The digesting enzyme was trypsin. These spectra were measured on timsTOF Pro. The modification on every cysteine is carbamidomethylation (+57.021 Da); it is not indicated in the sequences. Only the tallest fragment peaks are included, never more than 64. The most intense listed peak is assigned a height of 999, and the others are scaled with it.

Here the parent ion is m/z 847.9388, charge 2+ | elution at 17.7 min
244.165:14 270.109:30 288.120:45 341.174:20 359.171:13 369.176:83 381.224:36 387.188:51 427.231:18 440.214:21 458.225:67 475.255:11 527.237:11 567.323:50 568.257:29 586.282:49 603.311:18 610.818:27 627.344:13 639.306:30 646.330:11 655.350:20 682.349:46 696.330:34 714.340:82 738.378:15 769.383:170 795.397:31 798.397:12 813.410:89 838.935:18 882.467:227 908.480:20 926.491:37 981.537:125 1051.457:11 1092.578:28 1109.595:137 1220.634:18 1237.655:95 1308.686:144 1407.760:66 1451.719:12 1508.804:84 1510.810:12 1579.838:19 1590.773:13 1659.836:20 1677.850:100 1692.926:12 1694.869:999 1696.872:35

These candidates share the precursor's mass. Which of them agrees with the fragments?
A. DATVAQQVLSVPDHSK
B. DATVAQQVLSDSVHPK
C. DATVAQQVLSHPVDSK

Candidate B: DATVAQQVLSDSVHPK. Counting the matched b and y ions gives 17 for A, 21 for B and 17 for C.

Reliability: near certain, 99%
Labelled peaks: y2 (244.165), b3-18 (270.109), b3 (288.120), b4-18 (369.176), y3 (381.224), b4 (387.188), int(VAQQ) (427.231), b5-18 (440.214), b5 (458.225), y5 (567.323), b6 (586.282), y11-17^2 (610.818), y12-17^2 (646.330), y6 (682.349), b7-18 (696.330), b7 (714.340), y7 (769.383), b8-18 (795.397), b8 (813.410), precursor-18^2 (838.935), y8 (882.467), b9-18 (908.480), b9 (926.491), y9 (981.537), y10-17 (1092.578), y10 (1109.595), y11-17 (1220.634), y11 (1237.655), y12 (1308.686), y13 (1407.760), b14 (1451.719), y14 (1508.804), y15 (1579.838), precursor (1694.869)